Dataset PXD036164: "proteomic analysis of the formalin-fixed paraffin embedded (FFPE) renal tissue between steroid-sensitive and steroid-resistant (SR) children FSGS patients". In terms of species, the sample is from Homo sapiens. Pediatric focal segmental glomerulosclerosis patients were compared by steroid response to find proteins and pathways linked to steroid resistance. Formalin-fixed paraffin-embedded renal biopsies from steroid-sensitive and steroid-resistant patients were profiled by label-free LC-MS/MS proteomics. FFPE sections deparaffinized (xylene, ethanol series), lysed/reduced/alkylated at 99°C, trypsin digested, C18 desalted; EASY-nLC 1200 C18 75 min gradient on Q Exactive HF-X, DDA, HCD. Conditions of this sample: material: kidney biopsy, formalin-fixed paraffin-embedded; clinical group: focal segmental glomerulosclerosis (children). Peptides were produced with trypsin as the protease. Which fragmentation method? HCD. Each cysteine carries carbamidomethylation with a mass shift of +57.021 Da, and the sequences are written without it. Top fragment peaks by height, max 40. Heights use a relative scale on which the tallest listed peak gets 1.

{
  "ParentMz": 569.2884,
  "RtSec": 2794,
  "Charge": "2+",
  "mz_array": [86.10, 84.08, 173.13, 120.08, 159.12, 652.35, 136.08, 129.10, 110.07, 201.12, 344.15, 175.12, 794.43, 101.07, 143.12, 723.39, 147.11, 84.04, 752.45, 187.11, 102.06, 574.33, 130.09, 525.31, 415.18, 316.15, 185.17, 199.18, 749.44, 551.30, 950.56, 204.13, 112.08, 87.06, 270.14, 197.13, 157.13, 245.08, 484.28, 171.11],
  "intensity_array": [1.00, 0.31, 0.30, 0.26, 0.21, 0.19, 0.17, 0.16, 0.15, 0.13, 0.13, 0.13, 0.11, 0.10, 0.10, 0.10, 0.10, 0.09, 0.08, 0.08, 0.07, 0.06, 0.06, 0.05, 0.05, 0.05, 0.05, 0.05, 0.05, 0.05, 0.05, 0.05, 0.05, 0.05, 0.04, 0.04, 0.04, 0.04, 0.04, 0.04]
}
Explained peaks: 84.08 is imm(K-NH3) | 102.06 is a1+ | 120.08 is imm(F) | 129.10 is y1-H2O+ | 130.09 is y1-NH3+ | 147.11 is y1+ | 245.08 is b2+ | 316.15 is a3+ | 344.15 is b3+ | 415.18 is b4+ | 652.35 is y6+ | 723.39 is y7+ | 794.43 is y8+
Top hit: [+27.9949]-TDVAAPFGGFK
Assignment confidence: 85%
Formula: C53H76N12O16
Bond coverage: 5 of 10
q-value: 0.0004
Species: Homo sapiens
Neutral mass: 1136.562 Da